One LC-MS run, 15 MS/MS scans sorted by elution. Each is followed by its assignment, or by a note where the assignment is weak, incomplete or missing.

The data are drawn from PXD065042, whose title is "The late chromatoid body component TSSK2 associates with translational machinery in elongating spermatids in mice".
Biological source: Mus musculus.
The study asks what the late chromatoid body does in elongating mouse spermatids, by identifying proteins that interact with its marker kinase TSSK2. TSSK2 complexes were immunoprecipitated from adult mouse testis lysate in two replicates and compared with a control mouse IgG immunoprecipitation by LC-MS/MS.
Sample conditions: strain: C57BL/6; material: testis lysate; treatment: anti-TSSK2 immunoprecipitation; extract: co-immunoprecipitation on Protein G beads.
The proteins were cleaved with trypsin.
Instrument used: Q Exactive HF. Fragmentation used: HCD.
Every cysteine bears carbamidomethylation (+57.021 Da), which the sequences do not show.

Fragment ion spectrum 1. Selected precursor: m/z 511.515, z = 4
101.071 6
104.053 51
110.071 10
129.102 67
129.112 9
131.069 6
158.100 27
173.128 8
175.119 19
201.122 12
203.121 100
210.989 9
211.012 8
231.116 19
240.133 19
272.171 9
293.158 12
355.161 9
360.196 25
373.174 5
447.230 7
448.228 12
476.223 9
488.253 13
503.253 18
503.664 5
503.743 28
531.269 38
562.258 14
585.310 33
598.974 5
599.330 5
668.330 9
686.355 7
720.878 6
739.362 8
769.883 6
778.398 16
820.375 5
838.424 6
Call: LM(+15.99)GPLGPPGGPAHELEVEAR
Match confidence: tentative
Identified fragments:
104.053  imm(M)
110.071  imm(H)
129.112  imm(R)
175.119  y1+
293.158  y5-H2O++
585.310  b6+
720.878  b15++

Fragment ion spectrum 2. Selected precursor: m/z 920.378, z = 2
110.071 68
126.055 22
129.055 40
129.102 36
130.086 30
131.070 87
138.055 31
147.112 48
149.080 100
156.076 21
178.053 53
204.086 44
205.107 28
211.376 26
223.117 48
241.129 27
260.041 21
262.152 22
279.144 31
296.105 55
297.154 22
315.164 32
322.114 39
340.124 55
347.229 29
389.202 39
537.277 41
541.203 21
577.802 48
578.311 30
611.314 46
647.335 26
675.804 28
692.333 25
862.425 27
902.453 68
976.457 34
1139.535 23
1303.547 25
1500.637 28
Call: SDHSNCYNSQANDTVK
Match confidence: firm
Cleavages seen: 8 of 15
Taxon: Mus musculus
Identified fragments:
110.071  imm(H)
129.102  y1-H2O+
130.086  y1-NH3+
147.112  y1+
322.114  b3-H2O+
340.124  b3+
347.229  y3+
541.203  b5+
647.335  y6+
862.425  y8+
976.457  y9+
1139.535  y10+
1500.637  y13+

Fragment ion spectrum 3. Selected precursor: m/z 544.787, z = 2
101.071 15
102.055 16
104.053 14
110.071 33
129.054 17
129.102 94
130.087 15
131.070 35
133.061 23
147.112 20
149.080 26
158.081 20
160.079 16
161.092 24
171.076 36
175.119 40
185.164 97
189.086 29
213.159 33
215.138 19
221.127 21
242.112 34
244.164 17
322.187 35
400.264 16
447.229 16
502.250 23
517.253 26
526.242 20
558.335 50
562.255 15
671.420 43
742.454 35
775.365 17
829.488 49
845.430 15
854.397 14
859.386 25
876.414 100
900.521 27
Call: IVTADRAATGN
Match confidence: good
Cleavages seen: 3 of 10
Taxon: Mus musculus
Identified fragments:
133.061  y1+
185.164  a2+
213.159  b2+
775.365  y8+
859.386  y9-NH3+
876.414  y9+

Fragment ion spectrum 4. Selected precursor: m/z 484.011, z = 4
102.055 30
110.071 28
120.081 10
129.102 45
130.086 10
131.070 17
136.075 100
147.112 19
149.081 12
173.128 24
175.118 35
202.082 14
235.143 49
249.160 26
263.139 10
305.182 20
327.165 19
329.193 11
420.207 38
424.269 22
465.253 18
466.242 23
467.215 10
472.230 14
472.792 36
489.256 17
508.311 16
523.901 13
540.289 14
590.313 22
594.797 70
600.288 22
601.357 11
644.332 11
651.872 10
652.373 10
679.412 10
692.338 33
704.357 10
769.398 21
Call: NSSLTQTGEAPPPKPPRR
Match confidence: good
Cleavages seen: 6 of 17
Taxon: Mus musculus
Identified fragments:
102.055  imm(E)
175.118  y1+
202.082  b2+
424.269  y7++
472.792  y8++
508.311  y9++
651.872  y12++
652.373  y12++ iso1

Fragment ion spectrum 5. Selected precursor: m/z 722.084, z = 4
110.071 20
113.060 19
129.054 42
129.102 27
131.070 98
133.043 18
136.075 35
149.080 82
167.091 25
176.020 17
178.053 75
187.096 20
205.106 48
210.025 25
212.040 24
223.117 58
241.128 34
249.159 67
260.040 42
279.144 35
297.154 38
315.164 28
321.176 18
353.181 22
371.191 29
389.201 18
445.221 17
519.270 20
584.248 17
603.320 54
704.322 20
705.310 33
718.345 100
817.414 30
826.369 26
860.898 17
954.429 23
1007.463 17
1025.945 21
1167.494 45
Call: RGPAEGEEAGPAERSPECSTVDGGSQVR
Match confidence: good
Cleavages seen: 6 of 27
Taxon: Mus musculus
Identified fragments:
133.043  imm(C(cam))
297.154  int. AGPA
315.164  int. SQV
603.320  y6+
718.345  y7+
817.414  y8+
826.369  b8+
860.898  b17++
954.429  b10+
1025.945  b20-H2O++

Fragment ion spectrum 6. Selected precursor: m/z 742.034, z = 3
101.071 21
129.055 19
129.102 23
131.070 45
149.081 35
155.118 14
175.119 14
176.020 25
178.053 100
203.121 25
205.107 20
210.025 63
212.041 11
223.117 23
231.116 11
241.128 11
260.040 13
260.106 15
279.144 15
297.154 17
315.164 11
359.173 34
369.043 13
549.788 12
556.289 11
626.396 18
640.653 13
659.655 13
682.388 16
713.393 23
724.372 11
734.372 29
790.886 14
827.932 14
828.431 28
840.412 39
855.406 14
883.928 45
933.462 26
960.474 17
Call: VMQVSPDGQHLASGDRSGNLR
Match confidence: good
Cleavages seen: 6 of 20
Taxon: Mus musculus
Identified fragments:
101.071  imm(Q)
175.119  y1+
203.121  a2+
231.116  b2+
297.154  int. QVS-H2O
315.164  int. QVS
359.173  b3+
734.372  y14++
840.412  y16++
883.928  y17++
933.462  y18++

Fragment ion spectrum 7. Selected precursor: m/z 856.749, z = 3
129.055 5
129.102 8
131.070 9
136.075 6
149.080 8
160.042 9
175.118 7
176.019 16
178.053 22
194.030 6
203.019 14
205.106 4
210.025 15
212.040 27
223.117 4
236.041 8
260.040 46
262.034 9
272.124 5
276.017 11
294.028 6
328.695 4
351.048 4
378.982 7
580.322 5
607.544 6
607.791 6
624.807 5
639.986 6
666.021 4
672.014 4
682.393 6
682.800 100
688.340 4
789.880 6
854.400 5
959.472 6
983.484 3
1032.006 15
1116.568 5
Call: EAAYAPPASGNQNHPGMYPVSGPKK
Match confidence: tentative
Identified fragments:
129.102  y1-H2O+
136.075  imm(Y)
272.124  b3+
983.484  y19++
1032.006  y20++

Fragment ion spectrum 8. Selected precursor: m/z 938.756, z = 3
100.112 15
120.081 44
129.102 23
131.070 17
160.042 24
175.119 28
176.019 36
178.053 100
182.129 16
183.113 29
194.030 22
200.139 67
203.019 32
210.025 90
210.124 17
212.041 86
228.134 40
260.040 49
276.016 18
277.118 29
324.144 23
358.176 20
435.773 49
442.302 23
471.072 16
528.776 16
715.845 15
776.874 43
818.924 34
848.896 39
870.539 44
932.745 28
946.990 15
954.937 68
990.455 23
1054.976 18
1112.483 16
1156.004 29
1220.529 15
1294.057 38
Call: QVFESDEAPDGSSYQDEQDDLKRR
Match confidence: good
Cleavages seen: 10 of 23
Taxon: Mus musculus
Identified fragments:
120.081  imm(F)
175.119  y1+
200.139  a2+
210.124  b2-H2O+
228.134  b2+
358.176  b3-NH3+
776.874  y12++
848.896  y14++
932.745  p-H2O+++
954.937  y16++
990.455  y17++
1054.976  y18++
1112.483  y19++
1156.004  y20++
1220.529  y21++
1294.057  y22++

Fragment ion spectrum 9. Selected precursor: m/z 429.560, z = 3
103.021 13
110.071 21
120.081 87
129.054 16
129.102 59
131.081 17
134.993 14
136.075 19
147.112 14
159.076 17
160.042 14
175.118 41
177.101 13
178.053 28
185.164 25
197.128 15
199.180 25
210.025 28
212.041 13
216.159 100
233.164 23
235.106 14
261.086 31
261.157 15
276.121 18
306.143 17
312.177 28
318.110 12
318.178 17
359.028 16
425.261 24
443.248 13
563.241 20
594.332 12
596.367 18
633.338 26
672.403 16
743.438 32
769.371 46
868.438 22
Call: TGFLVSEDYKK
Match confidence: firm
Cleavages seen: 5 of 10
Taxon: Mus musculus
Identified fragments:
120.081  imm(F)
129.102  y1-H2O+
131.081  a2+
136.075  imm(Y)
147.112  y1+
159.076  b2+
306.143  b3+
318.178  int. GFL
769.371  y6+
868.438  y7+

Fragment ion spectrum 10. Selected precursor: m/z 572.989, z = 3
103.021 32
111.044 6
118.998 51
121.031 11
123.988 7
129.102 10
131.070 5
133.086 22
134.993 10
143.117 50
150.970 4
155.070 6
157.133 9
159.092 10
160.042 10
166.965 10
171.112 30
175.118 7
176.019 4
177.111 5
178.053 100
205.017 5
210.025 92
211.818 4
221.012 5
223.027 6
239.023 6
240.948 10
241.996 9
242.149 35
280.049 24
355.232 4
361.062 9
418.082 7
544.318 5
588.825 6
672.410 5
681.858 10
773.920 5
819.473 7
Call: GIALWGGDKFKQIQR
Match confidence: firm
Cleavages seen: 8 of 14
Taxon: Mus musculus
Identified fragments:
143.117  a2+
159.092  imm(W)
171.112  b2+
175.118  y1+
242.149  b3+
355.232  b4+
544.318  y4+
588.825  y10++
672.410  y5+
681.858  y11++
773.920  y13++
819.473  y6+

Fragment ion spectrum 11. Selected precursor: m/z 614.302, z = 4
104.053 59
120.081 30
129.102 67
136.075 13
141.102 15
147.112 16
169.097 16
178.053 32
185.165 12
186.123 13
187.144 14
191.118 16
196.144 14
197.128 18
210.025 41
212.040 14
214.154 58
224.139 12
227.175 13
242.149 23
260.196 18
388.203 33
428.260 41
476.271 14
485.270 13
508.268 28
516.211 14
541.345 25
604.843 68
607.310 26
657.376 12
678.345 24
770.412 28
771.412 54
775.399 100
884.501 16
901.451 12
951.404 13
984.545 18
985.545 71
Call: AFKTDSEGDIGKAEVMPAMSELK
Match confidence: good
Cleavages seen: 7 of 22
Taxon: Mus musculus
Identified fragments:
104.053  imm(M)
120.081  imm(F)
129.102  y1-H2O+
147.112  y1+
191.118  a2+
260.196  y2+
388.203  y7++
476.271  y4+
516.211  int. PAMSE
607.310  y5+
678.345  y6+
775.399  y7+
951.404  b9+

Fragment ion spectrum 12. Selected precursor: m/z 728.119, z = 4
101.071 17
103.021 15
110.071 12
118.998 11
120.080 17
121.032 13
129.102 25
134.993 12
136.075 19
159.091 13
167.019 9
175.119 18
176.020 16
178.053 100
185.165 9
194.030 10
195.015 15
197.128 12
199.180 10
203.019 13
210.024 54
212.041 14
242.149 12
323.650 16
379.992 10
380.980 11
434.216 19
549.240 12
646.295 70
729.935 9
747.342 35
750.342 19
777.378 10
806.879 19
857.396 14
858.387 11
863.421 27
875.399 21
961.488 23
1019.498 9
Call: KPESLTADDFSNGHILPVIQTPDMQR
Match confidence: good
Cleavages seen: 10 of 25
Taxon: Mus musculus
Identified fragments:
101.071  imm(Q)
110.071  imm(H)
120.080  imm(F)
175.119  y1+
197.128  int. PV
242.149  int. IQ
323.650  y5++
434.216  y3+
549.240  y4+
646.295  y5+
747.342  y6+
750.342  b14++
806.879  b15++
857.396  y7-H2O+
863.421  b16++
875.399  y7+
961.488  b18++

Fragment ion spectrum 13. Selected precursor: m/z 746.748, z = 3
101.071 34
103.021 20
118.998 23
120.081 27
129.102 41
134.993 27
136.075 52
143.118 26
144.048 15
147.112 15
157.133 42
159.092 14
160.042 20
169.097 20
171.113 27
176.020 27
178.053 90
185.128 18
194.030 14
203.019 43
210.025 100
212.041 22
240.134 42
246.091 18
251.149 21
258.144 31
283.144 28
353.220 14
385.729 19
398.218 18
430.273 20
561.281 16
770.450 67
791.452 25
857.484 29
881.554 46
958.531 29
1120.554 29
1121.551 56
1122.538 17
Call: AIQGWLKEGPSLTSPAQVLSR
Match confidence: tentative
Identified fragments:
101.071  imm(Q)
157.133  a2+
159.092  imm(W)
185.128  b2+
385.729  y7++
770.450  y7+
857.484  y8+
958.531  y9+

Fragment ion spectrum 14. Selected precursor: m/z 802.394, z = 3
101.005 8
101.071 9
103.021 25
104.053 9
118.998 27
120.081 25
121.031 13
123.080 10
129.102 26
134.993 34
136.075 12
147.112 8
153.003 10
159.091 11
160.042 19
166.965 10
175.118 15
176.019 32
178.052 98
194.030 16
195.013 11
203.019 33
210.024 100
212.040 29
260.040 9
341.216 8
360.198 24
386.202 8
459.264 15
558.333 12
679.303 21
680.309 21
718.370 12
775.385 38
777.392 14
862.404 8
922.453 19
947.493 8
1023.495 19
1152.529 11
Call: GALGSPVAAAGAAMQETFGCVVANR
Match confidence: good
Cleavages seen: 9 of 24
Taxon: Mus musculus
Identified fragments:
101.071  a2+
104.053  imm(M)
120.081  imm(F)
175.118  y1+
360.198  y3+
386.202  b5+
459.264  y4+
558.333  y5+
718.370  y6+
775.385  y7+
922.453  y8+
1023.495  y9+

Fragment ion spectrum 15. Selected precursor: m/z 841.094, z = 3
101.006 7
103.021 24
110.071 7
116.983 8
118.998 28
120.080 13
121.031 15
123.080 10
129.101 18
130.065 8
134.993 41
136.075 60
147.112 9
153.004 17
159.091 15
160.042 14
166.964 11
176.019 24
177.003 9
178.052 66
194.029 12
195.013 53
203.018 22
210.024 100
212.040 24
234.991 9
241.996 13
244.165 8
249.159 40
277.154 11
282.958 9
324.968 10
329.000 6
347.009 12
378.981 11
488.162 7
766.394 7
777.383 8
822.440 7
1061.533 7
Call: YLNDEELITQQLNDLEKSVEK
Match confidence: tentative
Identified fragments:
129.101  y1-H2O+
136.075  imm(Y)
147.112  y1+
249.159  a2+
277.154  b2+
766.394  y13++
1061.533  y9+